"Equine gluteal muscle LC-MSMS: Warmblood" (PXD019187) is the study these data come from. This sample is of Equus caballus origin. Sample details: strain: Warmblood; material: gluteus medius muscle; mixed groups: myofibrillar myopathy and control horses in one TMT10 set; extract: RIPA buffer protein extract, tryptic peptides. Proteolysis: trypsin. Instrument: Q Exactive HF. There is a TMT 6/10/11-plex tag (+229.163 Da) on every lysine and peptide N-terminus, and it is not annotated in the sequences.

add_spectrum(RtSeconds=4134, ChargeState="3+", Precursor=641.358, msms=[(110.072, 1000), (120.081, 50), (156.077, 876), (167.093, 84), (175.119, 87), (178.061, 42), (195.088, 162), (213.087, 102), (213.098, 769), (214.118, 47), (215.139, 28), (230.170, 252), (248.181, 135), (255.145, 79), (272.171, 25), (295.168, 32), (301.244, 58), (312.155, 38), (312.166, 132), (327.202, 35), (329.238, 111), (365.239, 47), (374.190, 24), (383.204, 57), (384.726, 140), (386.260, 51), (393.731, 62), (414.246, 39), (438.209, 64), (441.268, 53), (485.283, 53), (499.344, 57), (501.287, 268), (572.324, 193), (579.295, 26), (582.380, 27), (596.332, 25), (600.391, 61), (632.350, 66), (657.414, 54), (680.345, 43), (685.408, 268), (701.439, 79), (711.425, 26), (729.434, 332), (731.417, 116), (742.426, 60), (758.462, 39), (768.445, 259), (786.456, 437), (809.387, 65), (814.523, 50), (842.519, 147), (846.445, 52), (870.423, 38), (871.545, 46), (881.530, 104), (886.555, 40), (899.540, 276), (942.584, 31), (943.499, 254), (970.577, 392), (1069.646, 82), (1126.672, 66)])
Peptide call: VGLTELHPDVFAAAPR 99%
PTMs: only the fixed ones | Monoisotopic mass: 1921.0624 Da | Taxon: Equus caballus | Observed mass: 1921.052 Da | Stretches of unproven order: none
Identified fragments:
175.119,y1
272.171,y2
414.246,y4
485.283,y5
632.350,y6
731.417,y7
846.445,y8
943.499,y9
329.238,b1
386.260,b2
499.344,b3
600.391,b4
729.434,b5
842.519,b6
596.332,b9++
255.145,y2-NH3
582.380,b4-H2O
711.425,b5-H2O
301.244,a1
701.439,a5
814.523,a6
214.118,internal AAA
312.155,internal PDV
110.072,imm. H
120.081,imm. F
230.170,whole tag